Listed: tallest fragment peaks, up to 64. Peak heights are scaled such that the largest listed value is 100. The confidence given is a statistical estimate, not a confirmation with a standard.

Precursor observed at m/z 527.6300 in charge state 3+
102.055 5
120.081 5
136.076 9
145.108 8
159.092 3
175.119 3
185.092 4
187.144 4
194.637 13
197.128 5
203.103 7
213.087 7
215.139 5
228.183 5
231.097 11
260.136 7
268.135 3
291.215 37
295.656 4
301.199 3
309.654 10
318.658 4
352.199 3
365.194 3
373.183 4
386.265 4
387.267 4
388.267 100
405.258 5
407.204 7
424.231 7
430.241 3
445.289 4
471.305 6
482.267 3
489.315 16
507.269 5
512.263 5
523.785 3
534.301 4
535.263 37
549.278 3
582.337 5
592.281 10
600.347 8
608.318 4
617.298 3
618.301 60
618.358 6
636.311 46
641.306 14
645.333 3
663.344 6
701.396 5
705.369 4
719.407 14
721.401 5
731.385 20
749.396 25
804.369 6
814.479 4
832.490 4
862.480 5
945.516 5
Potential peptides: {"[iTRAQ4plex]-DFQTLLTETPK[iTRAQ4plex]": "99%"}
Mods: an iTRAQ 4-plex tag on the N-terminus and an iTRAQ 4-plex tag on K11
Precursor mass error: -1.2 ppm
Intensity explained: 76%
Backbone bonds with an ion: 10 of 10
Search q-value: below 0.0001
From protein: Prominin-1 (Prom1, O54990)
Fragment ions: 102.055 imm E | 120.081 imm F | 145.108 whole tag | 187.144 int. TL-CO | 194.637 y2^2+ | 197.128 int. TL-H2O | 203.103 int. TE-CO | 213.087 int. TE-H2O | 215.139 int. TL | 231.097 int. TE | 260.136 b1 | 291.215 y1 | 388.267 y2 | 407.204 b2 | 471.305 y3-H2O | 489.315 y3 | 507.269 a3 | 535.263 b3 | 600.347 y4-H2O | 608.318 a4 | 618.301 b4-H2O | 618.358 y4 | 636.311 b4 | 701.396 y5-H2O | 719.407 y5 | 721.401 a5 | 731.385 b5-H2O | 749.396 b5 | 814.479 y6-H2O | 832.490 y6 | 862.480 b6 | 945.516 b7-H2O

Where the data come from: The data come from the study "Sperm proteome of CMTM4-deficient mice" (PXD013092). Species sampled: Mus musculus. Recorded for this sample: material: sperm; itraq mix: Cmtm4 knockout and wild type. The protein sample was treated with trypsin for digestion. These spectra were measured on Q Exactive.